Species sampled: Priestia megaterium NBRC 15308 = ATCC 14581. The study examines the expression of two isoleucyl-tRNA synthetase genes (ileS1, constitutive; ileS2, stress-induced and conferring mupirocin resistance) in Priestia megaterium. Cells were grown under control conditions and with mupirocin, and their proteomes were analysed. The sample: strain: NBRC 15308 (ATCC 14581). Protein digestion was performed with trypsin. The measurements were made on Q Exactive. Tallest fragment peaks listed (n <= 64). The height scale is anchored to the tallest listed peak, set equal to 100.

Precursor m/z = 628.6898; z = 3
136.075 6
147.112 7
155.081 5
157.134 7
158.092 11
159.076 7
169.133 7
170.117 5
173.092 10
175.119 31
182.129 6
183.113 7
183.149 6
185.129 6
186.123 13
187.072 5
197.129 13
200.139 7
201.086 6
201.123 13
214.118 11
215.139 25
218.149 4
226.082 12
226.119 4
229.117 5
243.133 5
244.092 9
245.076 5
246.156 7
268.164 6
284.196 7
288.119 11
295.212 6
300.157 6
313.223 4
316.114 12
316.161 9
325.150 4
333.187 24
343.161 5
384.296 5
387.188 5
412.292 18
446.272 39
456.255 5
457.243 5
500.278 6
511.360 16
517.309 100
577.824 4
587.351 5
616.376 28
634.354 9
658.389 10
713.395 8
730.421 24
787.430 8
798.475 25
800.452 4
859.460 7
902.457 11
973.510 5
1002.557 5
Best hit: KALVVTADLNENVALSAR
Probability: 99%
Competing matches: none
Mods: none; Elemental formula: C81H142N24O27; Monoisotopic mass: 1883.0476 Da; Error: -0.0 ppm; Share of listed intensity explained: 75%; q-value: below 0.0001; Organism: Priestia megaterium; Stretches of unproven order: K1-A2, T6-D8
What each peak is:
- y_1 +R, 175.119
- y_2 +A, 246.156
- y_3 +S, 333.187
- y_4 +L, 446.272
- y_5 +A, 517.309
- y_6 +V, 616.376
- y_7 +N, 730.421
- y_8 +E, 859.460
- y_9 +N, 973.510
- b_2 +KA, 200.139
- b_3 +L, 313.223
- b_4 +V, 412.292
- b_5 +V, 511.360
- b_8 +TAD, 798.475
- b_11^2 +LNE, 577.824
- y_1-17, 158.092
- y_3-17, 316.161
- y_5-17, 500.278
- y_7-17, 713.395
- b_2-18, 182.129
- b_2-17, 183.113
- b_3-18, 295.212
- a_4, 384.296
- int(TA-18), 155.081
- int(AL-28), 157.134
- int(SA), 159.076
- int(TA), 173.092
- int(AL), 185.129
- int(NV-28), 186.123
- int(AD), 187.072
- int(VT), 201.123
- int(NV), 214.118
- int(NE-18), 226.082
- int(DL), 229.117
- int(NE), 244.092
- int(ALV), 284.196
- int(TAD), 288.119
- int(ADL), 300.157
- int(DLN), 343.161
- int(VTAD), 387.188
Likely co-fragmented peptide: EILDEALQQAK (2+), giving y_1 147.112, y_2 218.149, b_2 243.133, y_5 587.351, y_6 658.389, y_7 787.430, y_8 902.457